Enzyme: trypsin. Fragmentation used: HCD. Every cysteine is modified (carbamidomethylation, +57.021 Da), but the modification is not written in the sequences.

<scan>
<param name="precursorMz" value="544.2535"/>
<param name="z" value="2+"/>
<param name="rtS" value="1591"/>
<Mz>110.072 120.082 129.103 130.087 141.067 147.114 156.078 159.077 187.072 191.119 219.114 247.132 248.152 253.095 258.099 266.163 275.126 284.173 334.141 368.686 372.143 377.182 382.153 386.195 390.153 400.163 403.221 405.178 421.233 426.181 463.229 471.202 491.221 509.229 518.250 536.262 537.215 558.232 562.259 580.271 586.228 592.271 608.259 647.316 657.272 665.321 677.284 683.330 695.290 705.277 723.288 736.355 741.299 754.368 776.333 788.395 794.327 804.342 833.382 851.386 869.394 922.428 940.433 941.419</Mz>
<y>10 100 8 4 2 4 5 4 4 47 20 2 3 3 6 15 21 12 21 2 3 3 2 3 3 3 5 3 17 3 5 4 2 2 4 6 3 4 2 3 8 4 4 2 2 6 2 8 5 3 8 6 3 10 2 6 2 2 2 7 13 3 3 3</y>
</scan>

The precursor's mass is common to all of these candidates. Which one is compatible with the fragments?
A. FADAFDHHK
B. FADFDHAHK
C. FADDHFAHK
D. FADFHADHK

Candidate A. The number of matched b and y ions is 13 for A, 9 for B, 10 for C and 9 for D.

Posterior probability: 99%
Identified fragments: 110.072 = imm. H, 120.082 = imm. F, 129.103 = y1-H2O, 130.087 = y1-NH3, 147.114 = y1, 159.077 = AD-CO internal, 187.072 = AD internal, 191.119 = a2, 219.114 = b2, 247.132 = HH-CO internal, 253.095 = DH internal, 266.163 = y2-H2O, 275.126 = HH internal, 284.173 = y2, 334.141 = b3, 368.686 = y6-H2O++, 377.182 = a4, 390.153 = DHH internal, 400.163 = FDH internal, 403.221 = y3-H2O, 405.178 = b4, 421.233 = y3, 471.202 = b8++, 518.250 = y4-H2O, 536.262 = y4, 665.321 = y5-H2O, 683.330 = y5, 736.355 = y6-H2O, 754.368 = y6, 804.342 = b7, 851.386 = y7-H2O, 869.394 = y7, 922.428 = y8-H2O, 940.433 = y8